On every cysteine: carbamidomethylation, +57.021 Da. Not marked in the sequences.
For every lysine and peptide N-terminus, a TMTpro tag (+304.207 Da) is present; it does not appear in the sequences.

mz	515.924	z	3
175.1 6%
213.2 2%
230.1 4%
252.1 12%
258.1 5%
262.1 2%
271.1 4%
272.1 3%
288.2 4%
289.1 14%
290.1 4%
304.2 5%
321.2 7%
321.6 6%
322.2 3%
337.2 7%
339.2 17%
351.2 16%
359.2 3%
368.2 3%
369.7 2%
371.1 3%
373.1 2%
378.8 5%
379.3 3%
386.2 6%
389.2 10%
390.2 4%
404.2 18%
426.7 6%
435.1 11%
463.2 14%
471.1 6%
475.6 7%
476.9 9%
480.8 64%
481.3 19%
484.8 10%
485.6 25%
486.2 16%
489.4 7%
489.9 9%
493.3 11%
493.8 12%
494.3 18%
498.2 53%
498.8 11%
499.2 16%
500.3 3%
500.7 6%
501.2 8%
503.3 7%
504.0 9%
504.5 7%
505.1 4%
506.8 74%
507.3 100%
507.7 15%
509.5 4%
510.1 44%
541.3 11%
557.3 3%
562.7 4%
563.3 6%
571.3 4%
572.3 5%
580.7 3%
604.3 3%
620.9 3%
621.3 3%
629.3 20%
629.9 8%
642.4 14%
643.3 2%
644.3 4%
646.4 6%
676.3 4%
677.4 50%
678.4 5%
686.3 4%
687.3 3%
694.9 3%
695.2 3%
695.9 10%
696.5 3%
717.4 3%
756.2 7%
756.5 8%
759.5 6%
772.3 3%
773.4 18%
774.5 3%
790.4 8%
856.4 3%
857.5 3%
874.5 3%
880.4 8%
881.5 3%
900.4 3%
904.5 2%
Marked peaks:
289.1  y(3) +GGR
404.2  y(4) +D
541.3  y(5) +H
642.4  y(6) +T
378.8  y(7)++ +N
435.1  y(8)++ +I
677.4  b(3) +ENE
790.4  b(4) +I
904.5  b(5) +N
629.3  b(8)++ +THD
386.2  y(4)-H2O
773.4  b(4)-NH3
494.3  b(6)-H2O++
510.1  precursor-H2O+++
643.3  y(6) isotope
678.4  b(3) isotope
774.5  b(4)-NH3 isotope
Assignment: ENEINTHDGGR (prob. 99%)
Share of listed intensity explained: 24%; Backbone bonds with an ion: 6 of 10; Protein match: Glyoxalase/Bleomycin resistance protein/dioxygenase domain (KY5_5086c, A0A291QF46); Position in protein: 95-105; Species: Streptomyces formicae; Observed mass: 1544.750 Da; Order not fixed by the main ion series: E1-E3, G9-R11

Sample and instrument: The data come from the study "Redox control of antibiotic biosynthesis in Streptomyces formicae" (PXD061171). The biological source of the sample is Streptomyces formicae. Proteins were cut into peptides with trypsin. Fragmentation: CID; instrument: Orbitrap Eclipse. MS2 resolution: low (0.5 m/z tolerance).